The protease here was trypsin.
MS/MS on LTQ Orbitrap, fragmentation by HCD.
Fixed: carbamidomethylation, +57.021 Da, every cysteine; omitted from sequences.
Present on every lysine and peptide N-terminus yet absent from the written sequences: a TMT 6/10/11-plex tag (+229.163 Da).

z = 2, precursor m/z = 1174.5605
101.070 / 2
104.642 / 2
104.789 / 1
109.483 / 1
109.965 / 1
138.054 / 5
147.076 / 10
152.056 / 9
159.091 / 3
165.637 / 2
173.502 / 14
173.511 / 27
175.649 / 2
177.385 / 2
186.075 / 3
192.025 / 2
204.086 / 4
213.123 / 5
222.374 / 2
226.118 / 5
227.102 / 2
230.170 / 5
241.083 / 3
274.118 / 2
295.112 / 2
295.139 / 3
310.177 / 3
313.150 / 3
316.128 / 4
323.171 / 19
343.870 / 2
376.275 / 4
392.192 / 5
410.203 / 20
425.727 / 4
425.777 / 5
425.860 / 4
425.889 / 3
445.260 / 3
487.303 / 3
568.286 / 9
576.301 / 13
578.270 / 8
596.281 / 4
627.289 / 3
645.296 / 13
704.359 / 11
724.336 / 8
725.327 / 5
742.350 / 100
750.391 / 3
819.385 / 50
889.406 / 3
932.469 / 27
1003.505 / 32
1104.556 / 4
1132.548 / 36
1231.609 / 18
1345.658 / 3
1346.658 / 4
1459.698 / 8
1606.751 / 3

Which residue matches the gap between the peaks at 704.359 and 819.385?
The residue matching the gap of 115.026 is aspartate (D), residue mass 115.027.

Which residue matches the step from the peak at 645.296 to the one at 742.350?
A gap of 97.054 fits proline (P), residue mass 97.053.

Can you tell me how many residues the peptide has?
Its length is 19 residues.

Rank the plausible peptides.
- GSAMQDLAEVNNFPPQSWQ, probability 0.99

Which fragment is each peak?
m/z 147.076: y1 +Q
m/z 645.296: y5
m/z 742.350: y6 +P
m/z 445.260: b3 +GSA
m/z 576.301: b4 +M
m/z 704.359: b5 +Q
m/z 819.385: b6 +D
m/z 932.469: b7 +L
m/z 1003.505: b8 +A
m/z 1132.548: b9 +E
m/z 1231.609: b10 +V
m/z 1345.658: b11 +N
m/z 1459.698: b12 +N
m/z 316.128: y2-17
m/z 627.289: y5-18
m/z 724.336: y6-18
m/z 725.327: y6-17
m/z 1104.556: a9
m/z 226.118: int(PQ)
m/z 274.118: int(SW)
m/z 295.139: int(PQS-18)
m/z 313.150: int(PQS)
m/z 323.171: int(PPQ)
m/z 410.203: int(PPQS)
m/z 596.281: int(PPQSW)
m/z 101.070: imm(Q)
m/z 159.091: imm(W)
m/z 230.170: intact tag
m/z 1346.658: b11 13C

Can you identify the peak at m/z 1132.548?
The m/z 1132.548 peak is b9, meaning the first 9 residues (GSAMQDLAE), charge 1+.

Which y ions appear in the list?
y1, y5 and y6.